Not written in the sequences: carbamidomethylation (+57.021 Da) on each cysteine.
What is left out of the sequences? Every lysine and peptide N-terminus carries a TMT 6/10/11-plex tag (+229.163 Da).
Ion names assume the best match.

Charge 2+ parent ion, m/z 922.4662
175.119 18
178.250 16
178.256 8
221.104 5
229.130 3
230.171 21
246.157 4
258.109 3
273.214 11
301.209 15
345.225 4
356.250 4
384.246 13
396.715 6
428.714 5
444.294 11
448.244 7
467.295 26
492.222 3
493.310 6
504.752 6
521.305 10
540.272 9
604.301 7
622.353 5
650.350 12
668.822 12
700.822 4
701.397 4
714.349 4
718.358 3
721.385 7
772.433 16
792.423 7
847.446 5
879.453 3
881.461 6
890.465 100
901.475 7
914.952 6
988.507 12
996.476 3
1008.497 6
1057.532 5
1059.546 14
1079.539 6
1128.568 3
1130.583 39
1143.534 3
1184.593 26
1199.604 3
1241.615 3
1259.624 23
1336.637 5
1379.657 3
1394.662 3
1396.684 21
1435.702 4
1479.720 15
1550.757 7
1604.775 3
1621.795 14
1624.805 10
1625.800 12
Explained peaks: 175.119: y1 +R, 246.157: y2 +A, 345.225: y3 +V, 444.294: y4 +V, 701.397: y6 +QE, 772.433: y7 +A, 901.475: y8 +E, 988.507: y9 +S, 1059.546: y10 +A, 1130.583: y11 +A, 1259.624: y12 +E, 1396.684: y13 +H, 301.209: b1 +A, 448.244: b2 +M[Oxidation], 714.349: b4 +HE, 1143.534: b9, 700.822: b11²⁺ +QE, 229.130: y2-NH3, 1241.615: y12-H2O, 1379.657: y13-NH3, 1479.720: y14-CH4SO, 384.246: b2-CH4SO, 521.305: b3-CH4SO, 650.350: b4-CH4SO, 721.385: b5-CH4SO, 792.423: b6-CH4SO, 879.453: b7-CH4SO, 1008.497: b8-CH4SO, 1079.539: b9-CH4SO, 1336.637: b11-CH4SO, 1435.702: b12-CH4SO, 273.214: a1, 890.465: prec-CH4SO²⁺, 230.171: tag ion
Putative peptide: AM[Oxidation]HEAASEAQEVVAR (confident, 99%)
Calculated monoisotopic mass: 1842.9097 Da; Precursor mass error: +4.4 ppm; Share of listed intensity explained: 66%; Bond coverage: 13 of 14; From protein: Methyl-accepting chemotaxis sensory transducer (Dhaf_4393, B8FVJ6); Protein's organism: Desulfitobacterium hafniense; Order taken from the database: Q10-E11

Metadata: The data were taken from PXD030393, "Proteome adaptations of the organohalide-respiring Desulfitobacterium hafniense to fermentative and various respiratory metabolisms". The biological material was derived from Desulfitobacterium hafniense DCB-2. Sample details: strain: DCB-2; material: cells; extract: OFF-Gel peptide fraction; fraction: 03. The digest was prepared with trypsin. Precursors were fragmented using HCD; instrument: Orbitrap Fusion Lumos.